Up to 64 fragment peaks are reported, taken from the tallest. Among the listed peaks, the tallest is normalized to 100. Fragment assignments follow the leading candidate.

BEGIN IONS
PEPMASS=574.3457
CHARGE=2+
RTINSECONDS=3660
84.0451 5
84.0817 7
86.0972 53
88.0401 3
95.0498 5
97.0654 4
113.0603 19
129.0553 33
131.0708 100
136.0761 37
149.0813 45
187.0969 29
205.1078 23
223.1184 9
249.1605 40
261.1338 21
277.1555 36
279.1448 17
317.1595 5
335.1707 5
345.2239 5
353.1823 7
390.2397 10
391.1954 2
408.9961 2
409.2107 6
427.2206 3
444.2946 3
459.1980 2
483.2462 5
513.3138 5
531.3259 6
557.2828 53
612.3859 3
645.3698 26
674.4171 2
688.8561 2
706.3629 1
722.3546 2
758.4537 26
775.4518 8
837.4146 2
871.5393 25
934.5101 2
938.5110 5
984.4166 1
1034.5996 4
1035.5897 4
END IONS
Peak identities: 86.10 is imm(L/I) | 249.16 is a2+ | 136.08 is imm(Y) | 277.16 is b2+ | 645.37 is y6+ | 758.45 is y7+ | 871.54 is y8+ | 390.24 is b3+ | 531.33 is y5+ | 513.31 is y5-H2O+ | 345.22 is y3+ | 1034.60 is y9+ | 444.29 is y4+
Peptide matches:
1) LYLINSVAVR [0.99]
Elemental formula: C53H90N14O14
Theoretical neutral mass: 1146.6761 Da
Precursor error: +0.7 ppm
Cleavages seen: 7 of 9
Protein's organism: Plasmodium falciparum
Stretches of unproven order: A8-R10

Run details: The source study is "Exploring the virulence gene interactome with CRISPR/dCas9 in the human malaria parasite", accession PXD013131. Species: Plasmodium falciparum 3D7. The study identifies proteins associated with var virulence gene regulatory elements in Plasmodium falciparum by targeting a tagged, catalytically inactive Cas9 to var promoters or introns, cross-linking, and immunoprecipitating chromatin for label-free proteomics. A non-targeted dCas9 strain served as background control, with replicate immunoprecipitations per strain. Formaldehyde cross-linked ring-stage parasites, nuclear chromatin sonicated, anti-HA immunoprecipitation of dCas9-3HA, on-bead trypsin/LysC digestion, C18 StageTip desalting; nanoLC-MS/MS data-dependent label-free on Q Exactive HF-X. Recorded for this sample: strain: 3D7. The peptides result from digestion with trypsin. Instrument and fragmentation method: Q Exactive HF-X, HCD.